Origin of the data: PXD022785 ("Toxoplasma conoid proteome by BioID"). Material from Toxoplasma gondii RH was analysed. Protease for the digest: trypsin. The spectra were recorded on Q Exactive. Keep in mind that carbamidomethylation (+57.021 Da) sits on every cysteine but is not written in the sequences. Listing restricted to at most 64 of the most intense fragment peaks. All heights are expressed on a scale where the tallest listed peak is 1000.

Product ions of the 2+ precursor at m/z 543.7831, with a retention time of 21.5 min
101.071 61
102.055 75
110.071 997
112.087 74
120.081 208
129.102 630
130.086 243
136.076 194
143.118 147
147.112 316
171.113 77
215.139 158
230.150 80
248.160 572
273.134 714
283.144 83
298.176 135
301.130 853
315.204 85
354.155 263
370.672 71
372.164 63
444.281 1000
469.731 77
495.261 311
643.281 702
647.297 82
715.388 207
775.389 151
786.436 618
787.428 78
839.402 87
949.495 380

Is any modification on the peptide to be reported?
Modifications to report: none.

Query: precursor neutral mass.
From (m/z − 1.00728) × 2 we get 1085.552 Da.

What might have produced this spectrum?
1) HYAGVDPVTK, almost certain, 99%

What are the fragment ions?
  147.112 y1
  248.160 y2
  444.281 y4
  715.388 y7
  786.436 y8
  949.495 y9
  301.130 b2
  372.164 b3
  643.281 b6
  370.672 b7++
  839.402 b8
  129.102 y1-H2O
  130.086 y1-NH3
  230.150 y2-H2O
  354.155 b3-H2O
  273.134 a2
  298.176 internal-PVT
  110.071 H immonium
  136.076 Y immonium

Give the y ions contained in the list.
y1, y2, y4, y7, y8 and y9.

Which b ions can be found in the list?
b2, b3, b6, b7 and b8.

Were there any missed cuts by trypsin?
Zero.

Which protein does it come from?
Amine-terminal region of chorein, A TM vesicle-mediated sorter (TGVEG_291180, V4ZJ80), residues 1690 to 1699; number of other genes with the same peptide: 1.